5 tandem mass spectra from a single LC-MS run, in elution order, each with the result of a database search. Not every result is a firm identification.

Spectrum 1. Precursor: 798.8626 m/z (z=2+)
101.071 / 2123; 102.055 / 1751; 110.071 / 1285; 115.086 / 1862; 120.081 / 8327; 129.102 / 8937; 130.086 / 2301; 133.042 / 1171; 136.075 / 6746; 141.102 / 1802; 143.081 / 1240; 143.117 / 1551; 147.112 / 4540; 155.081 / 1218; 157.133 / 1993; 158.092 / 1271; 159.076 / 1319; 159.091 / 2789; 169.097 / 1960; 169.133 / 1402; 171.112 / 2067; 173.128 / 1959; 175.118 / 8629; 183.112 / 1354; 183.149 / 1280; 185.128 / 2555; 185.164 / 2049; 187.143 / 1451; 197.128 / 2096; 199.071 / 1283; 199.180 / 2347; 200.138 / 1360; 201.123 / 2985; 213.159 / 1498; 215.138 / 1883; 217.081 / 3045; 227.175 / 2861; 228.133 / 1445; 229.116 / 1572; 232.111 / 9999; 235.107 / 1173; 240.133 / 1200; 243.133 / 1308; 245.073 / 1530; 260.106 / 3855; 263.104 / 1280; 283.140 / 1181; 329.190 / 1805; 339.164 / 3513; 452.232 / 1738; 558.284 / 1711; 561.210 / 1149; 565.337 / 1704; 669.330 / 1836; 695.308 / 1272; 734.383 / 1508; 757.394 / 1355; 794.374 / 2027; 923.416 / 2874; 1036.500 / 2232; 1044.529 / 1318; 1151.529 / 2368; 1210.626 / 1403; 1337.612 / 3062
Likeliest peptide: C(+57.02)VWDIEVQN(+0.98)NYR
Confidence in the match: 0.70
Not ruled out: C(+57.02)VWDIEVQ(+0.98)NNYR (0.20)
The doubt is over which residue is modified.
Fragment ions (best match):
101.071 / 2123 (Imm-Q); 102.055 / 1751 (Imm-E); 110.071 / 1285 (n/a); 115.086 / 1862 (n/a); 120.081 / 8327 (n/a); 129.102 / 8937 (n/a); 130.086 / 2301 (n/a); 133.042 / 1171 (a1); 136.075 / 6746 (Imm-Y); 141.102 / 1802 (n/a); 143.081 / 1240 (n/a); 143.117 / 1551 (n/a); 147.112 / 4540 (n/a); 155.081 / 1218 (n/a); 157.133 / 1993 (n/a); 158.092 / 1271 (y1-NH3); 159.076 / 1319 (n/a); 159.091 / 2789 (Imm-W); 169.097 / 1960 (n/a); 169.133 / 1402 (n/a); 171.112 / 2067 (n/a); 173.128 / 1959 (n/a); 175.118 / 8629 (y1); 183.112 / 1354 (n/a); 183.149 / 1280 (n/a); 185.128 / 2555 (n/a); 185.164 / 2049 (n/a); 187.143 / 1451 (n/a); 197.128 / 2096 (n/a); 199.071 / 1283 (n/a); 199.180 / 2347 (n/a); 200.138 / 1360 (n/a); 201.123 / 2985 (n/a); 213.159 / 1498 (n/a); 215.138 / 1883 (n/a); 217.081 / 3045 (n/a); 227.175 / 2861 (n/a); 228.133 / 1445 (n/a); 229.116 / 1572 (n/a); 232.111 / 9999 (a2); 235.107 / 1173 (n/a); 240.133 / 1200 (n/a); 243.133 / 1308 (n/a); 245.073 / 1530 (n/a); 260.106 / 3855 (b2); 263.104 / 1280 (n/a); 283.140 / 1181 (n/a); 329.190 / 1805 (n/a); 339.164 / 3513 (n/a); 452.232 / 1738 (n/a); 558.284 / 1711 (n/a); 561.210 / 1149 (b4); 565.337 / 1704 (n/a); 669.330 / 1836 (n/a); 695.308 / 1272 (y5); 734.383 / 1508 (n/a); 757.394 / 1355 (n/a); 794.374 / 2027 (y6); 923.416 / 2874 (y7); 1036.500 / 2232 (y8); 1044.529 / 1318 (n/a); 1151.529 / 2368 (y9); 1210.626 / 1403 (n/a); 1337.612 / 3062 (y10)

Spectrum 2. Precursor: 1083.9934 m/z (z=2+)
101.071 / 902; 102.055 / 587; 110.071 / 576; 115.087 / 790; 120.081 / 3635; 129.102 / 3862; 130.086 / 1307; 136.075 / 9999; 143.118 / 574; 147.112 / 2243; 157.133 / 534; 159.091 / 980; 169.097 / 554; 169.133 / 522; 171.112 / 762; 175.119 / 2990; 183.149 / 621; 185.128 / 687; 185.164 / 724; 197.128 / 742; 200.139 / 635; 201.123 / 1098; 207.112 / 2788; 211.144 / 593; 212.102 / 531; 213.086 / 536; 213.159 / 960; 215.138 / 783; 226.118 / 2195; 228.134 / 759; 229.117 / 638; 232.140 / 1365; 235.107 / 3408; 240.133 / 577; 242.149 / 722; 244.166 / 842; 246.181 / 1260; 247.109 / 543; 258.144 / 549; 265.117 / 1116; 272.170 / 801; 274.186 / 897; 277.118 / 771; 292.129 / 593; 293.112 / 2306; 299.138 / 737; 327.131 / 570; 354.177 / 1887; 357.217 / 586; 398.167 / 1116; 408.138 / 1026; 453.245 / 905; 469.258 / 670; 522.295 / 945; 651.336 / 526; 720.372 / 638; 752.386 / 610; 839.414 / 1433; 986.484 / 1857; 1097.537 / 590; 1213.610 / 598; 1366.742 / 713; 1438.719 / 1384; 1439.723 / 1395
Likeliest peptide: AYYEN(+0.98)SPQQVFSTEFEVK
Confidence in the match: 0.80
Not ruled out: AYYENSPQ(+0.98)QVFSTEFEVK (0.10); AYYENSPQQVFSTEFEVK at M+1 (0.10)
Fragment ions (best match):
101.071 / 902 (Imm-Q); 102.055 / 587 (Imm-E); 110.071 / 576 (n/a); 115.087 / 790 (n/a); 120.081 / 3635 (Imm-F); 129.102 / 3862 (y1-H2O); 130.086 / 1307 (y1-NH3); 136.075 / 9999 (Imm-Y); 143.118 / 574 (n/a); 147.112 / 2243 (y1); 157.133 / 534 (n/a); 159.091 / 980 (n/a); 169.097 / 554 (n/a); 169.133 / 522 (n/a); 171.112 / 762 (n/a); 175.119 / 2990 (n/a); 183.149 / 621 (n/a); 185.128 / 687 (n/a); 185.164 / 724 (n/a); 197.128 / 742 (n/a); 200.139 / 635 (int QV-CO); 201.123 / 1098 (int EV-CO); 207.112 / 2788 (a2); 211.144 / 593 (n/a); 212.102 / 531 (n/a); 213.086 / 536 (n/a); 213.159 / 960 (n/a); 215.138 / 783 (n/a); 226.118 / 2195 (int PQ); 228.134 / 759 (int QV); 229.117 / 638 (int EV); 232.140 / 1365 (n/a); 235.107 / 3408 (b2); 240.133 / 577 (n/a); 242.149 / 722 (n/a); 244.166 / 842 (n/a); 246.181 / 1260 (y2); 247.109 / 543 (n/a); 258.144 / 549 (n/a); 265.117 / 1116 (int YE-CO); 272.170 / 801 (n/a); 274.186 / 897 (n/a); 277.118 / 771 (int EF); 292.129 / 593 (n/a); 293.112 / 2306 (int YE); 299.138 / 737 (n/a); 327.131 / 570 (n/a); 354.177 / 1887 (int PQQ); 357.217 / 586 (y3-H2O); 398.167 / 1116 (b3); 408.138 / 1026 (int YEN(+0.98)); 453.245 / 905 (int PQQV); 469.258 / 670 (n/a); 522.295 / 945 (y4); 651.336 / 526 (y5); 720.372 / 638 (n/a); 752.386 / 610 (y6); 839.414 / 1433 (y7); 986.484 / 1857 (y8); 1097.537 / 590 (n/a); 1213.610 / 598 (y10); 1366.742 / 713 (n/a); 1438.719 / 1384 (y12); 1439.723 / 1395 (y12 M+1)

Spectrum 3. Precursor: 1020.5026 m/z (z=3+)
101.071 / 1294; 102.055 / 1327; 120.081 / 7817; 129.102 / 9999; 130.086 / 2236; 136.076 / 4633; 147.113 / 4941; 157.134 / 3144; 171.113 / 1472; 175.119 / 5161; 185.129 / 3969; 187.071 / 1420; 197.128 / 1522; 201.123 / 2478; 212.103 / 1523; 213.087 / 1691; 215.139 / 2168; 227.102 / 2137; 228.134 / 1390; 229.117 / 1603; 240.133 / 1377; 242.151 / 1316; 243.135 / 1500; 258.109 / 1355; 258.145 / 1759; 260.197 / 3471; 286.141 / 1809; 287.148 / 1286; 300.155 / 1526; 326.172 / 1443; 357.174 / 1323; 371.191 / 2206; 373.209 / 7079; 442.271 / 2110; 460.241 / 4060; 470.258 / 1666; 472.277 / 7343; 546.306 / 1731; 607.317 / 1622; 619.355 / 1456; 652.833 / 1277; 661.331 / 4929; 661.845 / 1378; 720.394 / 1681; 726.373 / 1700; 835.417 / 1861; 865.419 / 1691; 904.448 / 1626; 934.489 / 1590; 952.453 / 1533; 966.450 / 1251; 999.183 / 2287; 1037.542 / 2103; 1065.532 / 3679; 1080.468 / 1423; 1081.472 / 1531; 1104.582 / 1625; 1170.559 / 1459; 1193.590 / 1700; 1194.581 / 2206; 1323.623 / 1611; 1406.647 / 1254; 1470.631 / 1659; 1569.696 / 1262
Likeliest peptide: FRIEDGFSLKEQ(+0.98)LQDM(+15.99)GLVDLFSPEK at M+1
Confidence in the match: 0.60
Not ruled out: FRIEDGFSLKEQ(+0.98)LQ(+0.98)DM(+15.99)GLVDLFSPEK (0.20); FRIEDGFSLKEQLQ(+0.98)DM(+15.99)GLVDLFSPEK at M+1 (0.10)
The 1 Da shift has two readings: isotope or deamidation.
Fragment ions (best match):
101.071 / 1294 (Imm-Q); 102.055 / 1327 (Imm-E); 120.081 / 7817 (Imm-F); 129.102 / 9999 (y1-H2O); 130.086 / 2236 (y1-NH3); 136.076 / 4633 (n/a); 147.113 / 4941 (y1); 157.134 / 3144 (n/a); 171.113 / 1472 (n/a); 175.119 / 5161 (n/a); 185.129 / 3969 (n/a); 187.071 / 1420 (n/a); 197.128 / 1522 (n/a); 201.123 / 2478 (n/a); 212.103 / 1523 (n/a); 213.087 / 1691 (n/a); 215.139 / 2168 (n/a); 227.102 / 2137 (n/a); 228.134 / 1390 (n/a); 229.117 / 1603 (n/a); 240.133 / 1377 (n/a); 242.151 / 1316 (n/a); 243.135 / 1500 (n/a); 258.109 / 1355 (n/a); 258.145 / 1759 (y2-H2O); 260.197 / 3471 (n/a); 286.141 / 1809 (n/a); 287.148 / 1286 (b2-NH3); 300.155 / 1526 (n/a); 326.172 / 1443 (n/a); 357.174 / 1323 (int LQD); 371.191 / 2206 (int Q(+0.98)LQ); 373.209 / 7079 (y3); 442.271 / 2110 (n/a); 460.241 / 4060 (y4); 470.258 / 1666 (n/a); 472.277 / 7343 (n/a); 546.306 / 1731 (b4); 607.317 / 1622 (y5); 619.355 / 1456 (n/a); 652.833 / 1277 (b11-H2O^2+); 661.331 / 4929 (b5); 661.845 / 1378 (b11^2+); 720.394 / 1681 (y6); 726.373 / 1700 (b12^2+); 835.417 / 1861 (y7); 865.419 / 1691 (b7); 904.448 / 1626 (b15^2+); 934.489 / 1590 (y8); 952.453 / 1533 (b8); 966.450 / 1251 (n/a); 999.183 / 2287 (n/a); 1037.542 / 2103 (a9); 1065.532 / 3679 (b9); 1080.468 / 1423 (n/a); 1081.472 / 1531 (n/a); 1104.582 / 1625 (y10); 1170.559 / 1459 (n/a); 1193.590 / 1700 (n/a); 1194.581 / 2206 (n/a); 1323.623 / 1611 (n/a); 1406.647 / 1254 (n/a); 1470.631 / 1659 (n/a); 1569.696 / 1262 (n/a)

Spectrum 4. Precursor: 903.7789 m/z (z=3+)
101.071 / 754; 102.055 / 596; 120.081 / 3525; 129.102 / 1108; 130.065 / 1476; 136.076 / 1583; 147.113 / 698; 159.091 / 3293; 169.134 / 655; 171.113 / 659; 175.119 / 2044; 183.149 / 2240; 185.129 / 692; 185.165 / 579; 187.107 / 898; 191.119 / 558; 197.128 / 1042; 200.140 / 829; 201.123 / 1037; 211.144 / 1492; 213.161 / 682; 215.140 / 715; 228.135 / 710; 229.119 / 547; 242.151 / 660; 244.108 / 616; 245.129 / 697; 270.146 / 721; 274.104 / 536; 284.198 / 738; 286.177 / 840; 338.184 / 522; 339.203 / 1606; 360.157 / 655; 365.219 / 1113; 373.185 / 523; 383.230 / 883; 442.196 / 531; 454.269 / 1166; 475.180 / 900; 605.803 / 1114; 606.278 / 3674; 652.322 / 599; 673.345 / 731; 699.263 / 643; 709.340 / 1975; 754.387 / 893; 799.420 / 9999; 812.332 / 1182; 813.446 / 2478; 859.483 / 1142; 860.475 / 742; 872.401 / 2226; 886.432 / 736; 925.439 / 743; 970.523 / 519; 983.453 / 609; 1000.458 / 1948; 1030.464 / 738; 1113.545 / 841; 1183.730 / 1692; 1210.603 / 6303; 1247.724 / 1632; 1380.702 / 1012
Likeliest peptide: FAPDNEQN(+0.98)ILWGLPLQYGWQYR
Confidence in the match: 0.25
Not ruled out: FAPDN(+0.98)EQNILWGLPLQYGWQYR (0.20); FAPDNEQ(+0.98)NILWGLPLQYGWQYR (0.20); FAPDNEQNILWGLPLQYGWQYR at M+1 (0.20); none of these (0.15)
Fragment ions (best match):
101.071 / 754 (Imm-Q); 102.055 / 596 (Imm-E); 120.081 / 3525 (Imm-F); 129.102 / 1108 (n/a); 130.065 / 1476 (n/a); 136.076 / 1583 (Imm-Y); 147.113 / 698 (n/a); 159.091 / 3293 (Imm-W); 169.134 / 655 (n/a); 171.113 / 659 (n/a); 175.119 / 2044 (y1); 183.149 / 2240 (n/a); 185.129 / 692 (n/a); 185.165 / 579 (n/a); 187.107 / 898 (n/a); 191.119 / 558 (a2); 197.128 / 1042 (n/a); 200.140 / 829 (n/a); 201.123 / 1037 (n/a); 211.144 / 1492 (n/a); 213.161 / 682 (n/a); 215.140 / 715 (n/a); 228.135 / 710 (n/a); 229.119 / 547 (n/a); 242.151 / 660 (n/a); 244.108 / 616 (n/a); 245.129 / 697 (n/a); 270.146 / 721 (n/a); 274.104 / 536 (n/a); 284.198 / 738 (n/a); 286.177 / 840 (n/a); 338.184 / 522 (y2); 339.203 / 1606 (int PLQ); 360.157 / 655 (n/a); 365.219 / 1113 (n/a); 373.185 / 523 (n/a); 383.230 / 883 (n/a); 442.196 / 531 (n/a); 454.269 / 1166 (n/a); 475.180 / 900 (n/a); 605.803 / 1114 (y9^2+); 606.278 / 3674 (n/a); 652.322 / 599 (y4); 673.345 / 731 (n/a); 699.263 / 643 (n/a); 709.340 / 1975 (y5); 754.387 / 893 (n/a); 799.420 / 9999 (n/a); 812.332 / 1182 (n/a); 813.446 / 2478 (n/a); 859.483 / 1142 (n/a); 860.475 / 742 (n/a); 872.401 / 2226 (y6); 886.432 / 736 (n/a); 925.439 / 743 (n/a); 970.523 / 519 (n/a); 983.453 / 609 (y7-NH3); 1000.458 / 1948 (y7); 1030.464 / 738 (b9); 1113.545 / 841 (y8); 1183.730 / 1692 (n/a); 1210.603 / 6303 (y9); 1247.724 / 1632 (n/a); 1380.702 / 1012 (y11)

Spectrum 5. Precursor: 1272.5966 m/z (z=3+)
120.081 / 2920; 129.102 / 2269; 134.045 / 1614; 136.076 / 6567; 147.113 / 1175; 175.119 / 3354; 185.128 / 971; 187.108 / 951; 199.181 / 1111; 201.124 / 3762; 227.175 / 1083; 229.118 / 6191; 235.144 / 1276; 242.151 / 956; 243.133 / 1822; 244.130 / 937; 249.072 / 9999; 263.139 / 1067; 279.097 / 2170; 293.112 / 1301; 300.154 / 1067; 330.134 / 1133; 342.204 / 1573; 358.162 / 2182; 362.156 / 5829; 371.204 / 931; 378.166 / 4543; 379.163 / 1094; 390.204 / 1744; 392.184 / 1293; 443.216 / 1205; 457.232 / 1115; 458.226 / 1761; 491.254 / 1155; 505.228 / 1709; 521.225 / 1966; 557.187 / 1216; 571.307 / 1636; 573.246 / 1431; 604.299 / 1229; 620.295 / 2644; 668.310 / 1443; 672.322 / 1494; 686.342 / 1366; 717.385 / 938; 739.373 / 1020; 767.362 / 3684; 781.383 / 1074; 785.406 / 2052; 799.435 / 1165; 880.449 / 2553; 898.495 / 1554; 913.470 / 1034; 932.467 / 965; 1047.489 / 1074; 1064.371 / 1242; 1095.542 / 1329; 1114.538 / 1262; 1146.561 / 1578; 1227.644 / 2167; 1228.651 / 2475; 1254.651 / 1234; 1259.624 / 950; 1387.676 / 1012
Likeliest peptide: IGEGQQHHLGGAKQVRPEHPAETEYDSLYPEDDL
Confidence in the match: 0.55
Not ruled out: none of these (0.45)
Fragment ions:
120.081 / 2920 (n/a); 129.102 / 2269 (n/a); 134.045 / 1614 (n/a); 136.076 / 6567 (Imm-Y); 147.113 / 1175 (n/a); 175.119 / 3354 (n/a); 185.128 / 971 (n/a); 187.108 / 951 (n/a); 199.181 / 1111 (n/a); 201.124 / 3762 (n/a); 227.175 / 1083 (n/a); 229.118 / 6191 (y2-H2O); 235.144 / 1276 (n/a); 242.151 / 956 (n/a); 243.133 / 1822 (n/a); 244.130 / 937 (n/a); 249.072 / 9999 (n/a); 263.139 / 1067 (n/a); 279.097 / 2170 (n/a); 293.112 / 1301 (n/a); 300.154 / 1067 (b3); 330.134 / 1133 (n/a); 342.204 / 1573 (n/a); 358.162 / 2182 (n/a); 362.156 / 5829 (y3); 371.204 / 931 (n/a); 378.166 / 4543 (n/a); 379.163 / 1094 (n/a); 390.204 / 1744 (n/a); 392.184 / 1293 (n/a); 443.216 / 1205 (n/a); 457.232 / 1115 (n/a); 458.226 / 1761 (n/a); 491.254 / 1155 (n/a); 505.228 / 1709 (n/a); 521.225 / 1966 (n/a); 557.187 / 1216 (n/a); 571.307 / 1636 (n/a); 573.246 / 1431 (n/a); 604.299 / 1229 (n/a); 620.295 / 2644 (n/a); 668.310 / 1443 (n/a); 672.322 / 1494 (n/a); 686.342 / 1366 (n/a); 717.385 / 938 (n/a); 739.373 / 1020 (n/a); 767.362 / 3684 (n/a); 781.383 / 1074 (n/a); 785.406 / 2052 (n/a); 799.435 / 1165 (n/a); 880.449 / 2553 (n/a); 898.495 / 1554 (n/a); 913.470 / 1034 (n/a); 932.467 / 965 (n/a); 1047.489 / 1074 (n/a); 1064.371 / 1242 (n/a); 1095.542 / 1329 (n/a); 1114.538 / 1262 (b11); 1146.561 / 1578 (n/a); 1227.644 / 2167 (n/a); 1228.651 / 2475 (n/a); 1254.651 / 1234 (n/a); 1259.624 / 950 (n/a); 1387.676 / 1012 (n/a)

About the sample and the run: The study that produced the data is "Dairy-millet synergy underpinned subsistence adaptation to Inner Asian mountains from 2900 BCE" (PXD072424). The sample was obtained from Homo sapiens. Dental calculus (5–10 mg) demineralized in 0.5 M EDTA, lysed in SDS/DTT buffer, FASP with urea washes, iodoacetamide alkylation, overnight trypsin digestion, C18 StageTip cleanup; label-free LC-MS/MS on a Q Exactive HF-X. Experimental condition: material: dental calculus; extract: EDTA demineralization, FASP tryptic digest. Cleavage enzyme: trypsin.